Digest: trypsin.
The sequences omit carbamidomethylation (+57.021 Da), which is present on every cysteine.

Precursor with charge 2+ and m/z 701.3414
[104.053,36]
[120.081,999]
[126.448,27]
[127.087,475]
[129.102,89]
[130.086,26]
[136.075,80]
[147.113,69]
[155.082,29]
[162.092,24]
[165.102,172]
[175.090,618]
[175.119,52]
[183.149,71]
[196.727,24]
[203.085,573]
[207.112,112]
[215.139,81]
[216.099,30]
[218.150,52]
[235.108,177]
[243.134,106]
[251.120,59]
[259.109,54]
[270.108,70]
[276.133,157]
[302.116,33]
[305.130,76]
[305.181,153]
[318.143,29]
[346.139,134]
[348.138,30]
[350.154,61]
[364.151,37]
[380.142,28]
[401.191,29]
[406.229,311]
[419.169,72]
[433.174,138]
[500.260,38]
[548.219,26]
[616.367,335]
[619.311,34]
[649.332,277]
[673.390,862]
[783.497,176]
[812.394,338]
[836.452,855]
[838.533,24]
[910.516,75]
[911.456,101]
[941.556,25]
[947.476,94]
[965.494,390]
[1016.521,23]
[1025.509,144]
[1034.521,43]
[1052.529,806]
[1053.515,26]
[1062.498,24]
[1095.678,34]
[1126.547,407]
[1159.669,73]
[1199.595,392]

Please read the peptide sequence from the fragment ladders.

With a charge of 2+, the precursor at m/z 701.3414 amounts to 1400.668 Da as a neutral molecule.

y ladder, read from the C-terminal end, beginning with water plus a proton (19.018):
y1 147.113: +128.095 = K
y2 218.150: +71.037 = A
y3 305.181: +87.031 = S
y4 406.229: +101.048 = T
y6 616.367: +210.138 = possibly L/I + P
y7 673.390: +57.023 = G
y8 836.452: +163.062 = Y
y9 965.494: +129.042 = E
y10 1052.529: +87.035 = S
y11 1199.595: +147.066 = F
From the final y ion to the whole peptide (MH+): 202.08 = possibly A + M, or T + T

b ions, from the N-terminus, starting at a proton (1.007):
b2 203.085: +202.078 = possibly A + M, or D + S, or T + T
b3 350.154: +147.069 = F

That gives [gap 202.078]FSEYG[gap 210.138]TSAK; these steps do not settle the rest.

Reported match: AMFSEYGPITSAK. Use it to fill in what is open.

AM weighs 202.078, for the gap of 202.078.
PI weighs 210.137, for the gap of 210.138.
Its calculated mass is 1400.665 Da, and the precursor gives 1400.668.

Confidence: 0.99
Peak identities:
ion	m/z
F immonium	120.08
y7	673.39
y8	836.45
y10	1052.53
a2	175.09
b2	203.09
internal GP-CO	127.09
y11	1199.60
y9	965.49
y6	616.37
y4	406.23
internal FS	235.11
y3	305.18
internal FSE-H2O	346.14
internal FS-CO	207.11
y9-H2O	947.48
y1-H2O	129.10
internal IT	215.14
Y immonium	136.08
y1	147.11
b3	350.15
y2	218.15
y10-H2O	1034.52
internal FSE	364.15
M immonium	104.05
internal GP	155.08
internal YGP	318.14
y1-NH3	130.09
b5-H2O	548.22